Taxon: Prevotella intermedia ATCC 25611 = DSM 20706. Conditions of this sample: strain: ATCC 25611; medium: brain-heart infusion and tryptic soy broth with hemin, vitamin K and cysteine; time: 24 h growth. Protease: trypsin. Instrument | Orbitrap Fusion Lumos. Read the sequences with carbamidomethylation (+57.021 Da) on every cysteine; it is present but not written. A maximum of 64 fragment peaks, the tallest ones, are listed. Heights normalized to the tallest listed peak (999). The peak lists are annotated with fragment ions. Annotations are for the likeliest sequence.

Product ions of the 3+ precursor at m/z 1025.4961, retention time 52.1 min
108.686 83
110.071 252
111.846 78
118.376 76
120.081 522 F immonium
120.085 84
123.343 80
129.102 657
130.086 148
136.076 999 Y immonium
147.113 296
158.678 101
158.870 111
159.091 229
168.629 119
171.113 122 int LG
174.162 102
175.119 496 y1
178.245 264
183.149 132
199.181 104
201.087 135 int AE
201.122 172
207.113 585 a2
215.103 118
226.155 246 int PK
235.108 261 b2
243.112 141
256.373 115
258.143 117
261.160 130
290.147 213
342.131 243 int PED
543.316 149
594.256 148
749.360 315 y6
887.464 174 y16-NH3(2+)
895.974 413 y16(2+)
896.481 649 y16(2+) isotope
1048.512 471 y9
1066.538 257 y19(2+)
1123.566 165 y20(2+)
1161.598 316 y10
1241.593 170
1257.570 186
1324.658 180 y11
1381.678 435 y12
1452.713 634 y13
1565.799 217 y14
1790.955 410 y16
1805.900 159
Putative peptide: SFSTGSYVNPEDPKIAGYLGEICAEITR - 90%
Mods: only the fixed ones
Chemical formula: C135H208N34O46S
Error: -1.2 ppm
Matched intensity: 64%
Measured neutral mass: 3073.466 Da